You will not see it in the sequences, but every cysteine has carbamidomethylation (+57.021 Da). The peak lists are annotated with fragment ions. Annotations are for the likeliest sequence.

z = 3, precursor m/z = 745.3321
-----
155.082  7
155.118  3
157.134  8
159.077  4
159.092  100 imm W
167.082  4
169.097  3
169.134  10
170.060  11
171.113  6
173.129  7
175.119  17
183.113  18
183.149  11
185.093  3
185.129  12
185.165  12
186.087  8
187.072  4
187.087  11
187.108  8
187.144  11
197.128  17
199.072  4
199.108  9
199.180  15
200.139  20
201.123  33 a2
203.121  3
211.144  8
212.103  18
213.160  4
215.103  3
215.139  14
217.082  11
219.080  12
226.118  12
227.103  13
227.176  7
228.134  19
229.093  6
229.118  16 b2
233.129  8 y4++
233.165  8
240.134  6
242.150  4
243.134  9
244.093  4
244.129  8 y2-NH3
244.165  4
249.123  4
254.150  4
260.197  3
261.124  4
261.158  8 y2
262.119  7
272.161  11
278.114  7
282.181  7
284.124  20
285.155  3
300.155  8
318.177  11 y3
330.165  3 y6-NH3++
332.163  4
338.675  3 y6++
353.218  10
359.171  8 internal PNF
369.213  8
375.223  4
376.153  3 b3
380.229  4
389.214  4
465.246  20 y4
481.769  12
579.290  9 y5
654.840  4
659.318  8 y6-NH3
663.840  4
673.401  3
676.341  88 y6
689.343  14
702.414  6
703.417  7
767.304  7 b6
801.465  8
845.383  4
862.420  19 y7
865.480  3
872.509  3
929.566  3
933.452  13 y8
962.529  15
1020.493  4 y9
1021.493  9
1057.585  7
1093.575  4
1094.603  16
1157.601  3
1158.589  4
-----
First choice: DLM[+15.9949]NNYFNWSAWPNFGNK (0.99)
PTMs: oxidation on M3
Calculated monoisotopic mass: 2232.9687 Da
Mass error: +2.6 ppm
Bond coverage: 11 of 17
Taxon: Aliivibrio salmonicida
Order not shown by the fragments: D1-L2, N4-Y6, F7-W9, N17-K18

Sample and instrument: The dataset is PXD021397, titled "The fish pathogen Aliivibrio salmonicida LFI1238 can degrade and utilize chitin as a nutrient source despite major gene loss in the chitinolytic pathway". Biological source: Aliivibrio salmonicida LFI1238. Sample conditions: strain: LFI1238; medium: minimal medium with 1% beta-chitin as sole carbon source; time: mid-exponential phase. Proteins were subjected to digestion with trypsin. Setup: Q Exactive, HCD.